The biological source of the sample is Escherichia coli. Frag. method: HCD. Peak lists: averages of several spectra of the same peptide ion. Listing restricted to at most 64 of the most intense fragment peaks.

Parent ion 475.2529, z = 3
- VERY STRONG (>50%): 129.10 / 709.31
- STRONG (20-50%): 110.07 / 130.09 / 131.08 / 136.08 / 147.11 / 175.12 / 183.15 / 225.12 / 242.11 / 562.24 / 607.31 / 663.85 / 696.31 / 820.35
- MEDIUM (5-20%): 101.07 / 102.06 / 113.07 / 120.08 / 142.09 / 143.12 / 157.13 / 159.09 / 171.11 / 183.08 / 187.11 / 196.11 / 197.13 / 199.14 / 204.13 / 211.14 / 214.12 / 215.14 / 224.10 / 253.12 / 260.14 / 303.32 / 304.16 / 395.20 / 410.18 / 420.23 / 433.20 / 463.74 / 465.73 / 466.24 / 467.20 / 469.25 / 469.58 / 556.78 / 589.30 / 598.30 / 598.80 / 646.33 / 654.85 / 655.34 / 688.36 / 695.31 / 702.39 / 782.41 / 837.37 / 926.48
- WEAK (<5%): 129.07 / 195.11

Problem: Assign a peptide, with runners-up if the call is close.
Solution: PLTWSHNRVEGK - 99%

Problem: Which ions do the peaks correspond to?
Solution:
y1 147.11
y2 204.13
y6 702.39
y7²⁺ 420.23
y8 926.48
y8²⁺ 463.74
y9²⁺ 556.78
y10²⁺ 607.31
y11²⁺ 663.85
b2 211.14
y1-H2O 129.10
y1-NH3 130.09
y2-NH3 187.11
y10-H2O²⁺ 598.30
y10-NH3²⁺ 598.80
y11-H2O²⁺ 654.85
a2 183.15
precursor-H2O³⁺ 469.25
immonium E 102.06
immonium H 110.07
immonium W 159.09
precursor-H2O³⁺ 13C 469.58
y11-H2O²⁺ 13C 655.34

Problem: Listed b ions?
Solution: b2.